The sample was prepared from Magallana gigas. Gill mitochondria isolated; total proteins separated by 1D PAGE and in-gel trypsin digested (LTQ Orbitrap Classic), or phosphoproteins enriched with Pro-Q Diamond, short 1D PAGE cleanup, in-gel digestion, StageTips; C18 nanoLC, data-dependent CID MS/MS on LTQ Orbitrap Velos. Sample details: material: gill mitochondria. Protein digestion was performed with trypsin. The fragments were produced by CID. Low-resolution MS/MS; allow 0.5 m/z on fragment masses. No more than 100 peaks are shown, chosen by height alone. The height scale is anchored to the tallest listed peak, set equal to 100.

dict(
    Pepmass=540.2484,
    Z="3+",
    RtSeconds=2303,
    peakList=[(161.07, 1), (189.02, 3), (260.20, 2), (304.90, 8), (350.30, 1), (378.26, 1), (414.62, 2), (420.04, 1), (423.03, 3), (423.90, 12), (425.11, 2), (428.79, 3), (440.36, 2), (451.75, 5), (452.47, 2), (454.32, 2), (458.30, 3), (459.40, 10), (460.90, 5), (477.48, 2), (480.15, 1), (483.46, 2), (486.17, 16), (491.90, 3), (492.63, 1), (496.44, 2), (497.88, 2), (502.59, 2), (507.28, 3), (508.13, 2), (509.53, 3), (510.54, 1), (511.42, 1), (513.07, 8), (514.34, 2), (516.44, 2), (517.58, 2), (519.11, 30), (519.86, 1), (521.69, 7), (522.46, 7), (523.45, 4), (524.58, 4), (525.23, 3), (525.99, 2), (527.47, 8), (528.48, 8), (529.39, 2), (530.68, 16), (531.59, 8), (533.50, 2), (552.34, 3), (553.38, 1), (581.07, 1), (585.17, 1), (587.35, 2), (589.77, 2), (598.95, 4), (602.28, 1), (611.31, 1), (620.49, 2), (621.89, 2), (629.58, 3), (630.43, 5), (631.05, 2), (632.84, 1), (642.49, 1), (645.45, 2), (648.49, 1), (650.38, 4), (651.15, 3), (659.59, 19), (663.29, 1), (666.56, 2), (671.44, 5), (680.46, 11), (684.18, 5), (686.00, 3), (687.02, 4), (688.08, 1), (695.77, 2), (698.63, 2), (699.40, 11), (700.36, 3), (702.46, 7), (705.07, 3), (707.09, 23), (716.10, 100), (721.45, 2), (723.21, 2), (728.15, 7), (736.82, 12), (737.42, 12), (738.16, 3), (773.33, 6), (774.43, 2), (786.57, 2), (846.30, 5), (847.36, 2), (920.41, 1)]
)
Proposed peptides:
1) GMLREDAM(ox)M(ox)EYLK: 99%
PTMs: oxidation on M8 and oxidation on M9
Monoisotopic mass: 1617.7201 Da
Precursor error: +2.0 ppm
Explained intensity: 46%
Bonds covered: 10 of 12
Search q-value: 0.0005
Neutral mass: 1617.723 Da
Order taken from the database: G1-M2, E5-D6
Labelled peaks: {"189.02": "b2", "423.90": "y6++", "458.30": "b4", "459.40": "y7++", "460.90": "b8++", "552.34": "y4", "553.38": "y4 isotope", "598.95": "b10++", "659.59": "y10++", "680.46": "b11++", "699.40": "y5", "700.36": "y5 isotope", "702.46": "b6", "707.09": "y11-H2O++", "716.10": "y11++", "736.82": "b12++", "773.33": "b7", "774.43": "b7 isotope", "846.30": "y6", "847.36": "y6 isotope"}